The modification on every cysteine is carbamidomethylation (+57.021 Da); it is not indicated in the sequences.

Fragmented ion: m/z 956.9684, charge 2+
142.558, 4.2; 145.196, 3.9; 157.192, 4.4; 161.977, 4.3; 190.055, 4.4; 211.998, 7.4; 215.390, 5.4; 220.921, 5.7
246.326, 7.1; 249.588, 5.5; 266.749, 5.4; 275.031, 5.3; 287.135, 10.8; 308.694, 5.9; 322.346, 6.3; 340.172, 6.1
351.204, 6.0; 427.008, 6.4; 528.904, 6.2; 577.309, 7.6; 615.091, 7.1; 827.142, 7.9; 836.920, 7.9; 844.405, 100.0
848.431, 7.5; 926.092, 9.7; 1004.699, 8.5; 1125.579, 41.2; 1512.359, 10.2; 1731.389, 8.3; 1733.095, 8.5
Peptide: TQGMIQEPALPPGWEMK - toss-up, 60%
Precursor neutral mass: 1911.922 Da
Assigned peaks:
m/z 844.405: y(7)
m/z 1125.579: y(10)
m/z 287.135: b(3)

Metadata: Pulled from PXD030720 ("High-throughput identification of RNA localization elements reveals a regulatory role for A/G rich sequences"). Sampled organism(s): Mus musculus. Protease for the digest: trypsin. Instrument for these spectra: Q Exactive HF. The peak lists were processed by MaxQuant, which moves fragments of known charge to their 1+ m/z.